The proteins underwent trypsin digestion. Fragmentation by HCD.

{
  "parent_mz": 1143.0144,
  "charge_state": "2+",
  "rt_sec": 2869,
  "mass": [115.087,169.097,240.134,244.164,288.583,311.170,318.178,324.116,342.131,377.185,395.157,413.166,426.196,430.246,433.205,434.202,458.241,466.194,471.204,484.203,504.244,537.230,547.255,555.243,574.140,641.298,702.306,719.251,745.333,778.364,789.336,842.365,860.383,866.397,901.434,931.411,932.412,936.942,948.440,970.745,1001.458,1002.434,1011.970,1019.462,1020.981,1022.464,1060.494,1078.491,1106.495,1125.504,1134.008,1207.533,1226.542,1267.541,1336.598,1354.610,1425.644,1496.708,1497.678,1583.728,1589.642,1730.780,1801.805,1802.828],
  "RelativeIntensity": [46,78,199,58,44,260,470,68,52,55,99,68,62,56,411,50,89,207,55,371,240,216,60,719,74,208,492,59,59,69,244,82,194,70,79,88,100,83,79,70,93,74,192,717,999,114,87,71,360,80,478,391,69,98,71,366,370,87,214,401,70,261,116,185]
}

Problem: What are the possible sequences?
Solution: EDPAAAFSAAFTSPGSHHAN[Deamidated]GNK (0.98)

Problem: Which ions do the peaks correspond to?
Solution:
ion	m/z
internal PA	169.097
internal PAA	240.134
internal PAAA	311.170
y3	318.178
b3-H2O	324.116
b3	342.131
b4-H2O	395.157
b4	413.166
y4	433.205
internal PAAAF	458.241
b5-H2O	466.194
b5	484.203
y5	504.244
b6-H2O	537.230
b6	555.243
y6	641.298
b7	702.306
y7	778.364
b8	789.336
b9-H2O	842.365
b9	860.383
b10	931.411
b10 M+1	932.412
y19²⁺	936.942
y10-H2O	1001.458
y10-NH3	1002.434
y21-H2O²⁺	1011.970
y10	1019.462
y21²⁺	1020.981
b11-H2O	1060.494
b11	1078.491
y11	1106.495
p-H2O²⁺	1134.008
y12	1207.533
y13-H2O	1336.598
y13	1354.610
y14	1425.644
y15	1496.708
y16	1583.728
y17	1730.780
y18	1801.805

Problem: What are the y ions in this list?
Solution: y3, y4, y5, y6, y7, y10, y11, y12, y13, y14, y15, y16, y17, y18, y19 and y21.

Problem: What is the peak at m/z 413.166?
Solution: That's b4 at m/z 413.166, in other words the first 4 residues (EDPA), charge 1+.

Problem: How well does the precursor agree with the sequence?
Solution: Compared with the calculated m/z (1143.0145), the error amounts to -0.1 ppm.